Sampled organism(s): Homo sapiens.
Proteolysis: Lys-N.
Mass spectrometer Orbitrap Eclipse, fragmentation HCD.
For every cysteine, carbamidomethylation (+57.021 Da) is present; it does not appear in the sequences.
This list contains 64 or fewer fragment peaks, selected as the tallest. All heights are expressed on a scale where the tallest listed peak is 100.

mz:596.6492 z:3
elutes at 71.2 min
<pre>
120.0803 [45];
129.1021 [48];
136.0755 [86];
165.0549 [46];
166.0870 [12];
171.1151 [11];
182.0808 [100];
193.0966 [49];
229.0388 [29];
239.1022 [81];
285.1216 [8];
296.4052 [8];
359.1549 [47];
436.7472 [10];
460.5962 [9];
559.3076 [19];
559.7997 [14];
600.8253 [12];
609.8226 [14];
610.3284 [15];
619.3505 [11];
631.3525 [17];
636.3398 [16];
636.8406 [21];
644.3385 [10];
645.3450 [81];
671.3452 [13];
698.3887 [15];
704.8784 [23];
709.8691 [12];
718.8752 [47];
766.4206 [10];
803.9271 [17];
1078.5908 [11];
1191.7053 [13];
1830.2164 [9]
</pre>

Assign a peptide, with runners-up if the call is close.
{"KDDPSKPVHLTAFLGY": "99%"}

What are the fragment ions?
120.08  imm. F
136.08  imm. Y
182.08  y1
239.10  y2
359.15  b3
559.31  b10^2
600.83  b11-H2O^2
609.82  b11^2
610.33  b11^2 isotope
619.35  internal PVHLTA
636.34  b12-H2O^2
636.84  b12-NH3^2
645.35  b12^2
671.35  b6
709.87  b13-H2O^2
718.88  b13^2
766.42  y7-H2O
803.93  b15^2

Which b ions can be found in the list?
b3, b6, b10, b11, b12, b13 and b15.

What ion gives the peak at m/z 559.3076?
m/z 559.3076 = b10^2; the first 10 residues (KDDPSKPVHL), charge 2+.

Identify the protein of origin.
Large ribosomal subunit protein uL3 (RPL3, P39023), residues 34 to 49.

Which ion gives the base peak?
The peak at m/z 182.0808 is the ion y1, which here means the last residue (Y), charge 1+.